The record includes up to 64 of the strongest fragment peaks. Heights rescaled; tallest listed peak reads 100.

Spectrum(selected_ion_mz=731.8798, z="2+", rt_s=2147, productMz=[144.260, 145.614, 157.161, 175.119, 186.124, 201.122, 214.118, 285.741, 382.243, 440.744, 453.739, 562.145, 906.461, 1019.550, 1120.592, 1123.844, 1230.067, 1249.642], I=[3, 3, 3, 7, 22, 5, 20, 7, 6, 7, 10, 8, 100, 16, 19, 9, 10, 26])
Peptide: NVETLPYDDLKR (fairly high, 90%)
Molecular formula: C64H103N17O22
Theoretical neutral mass: 1461.7464 Da
Explained intensity: 78%
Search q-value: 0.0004
Neutral mass: 1461.745 Da
Order not shown by the fragments: N1-V2, P6-K11
Fragment annotation: {"y1": 175.119, "y7": 906.461, "y7^2+": 453.739, "y8": 1019.550, "y9": 1120.592, "y10": 1249.642, "b2": 214.118, "a2": 186.124}

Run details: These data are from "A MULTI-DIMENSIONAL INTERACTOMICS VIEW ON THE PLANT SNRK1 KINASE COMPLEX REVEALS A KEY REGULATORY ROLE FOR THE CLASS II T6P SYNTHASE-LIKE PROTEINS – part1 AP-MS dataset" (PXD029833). Sample from Arabidopsis thaliana. Proteolytic enzyme: trypsin.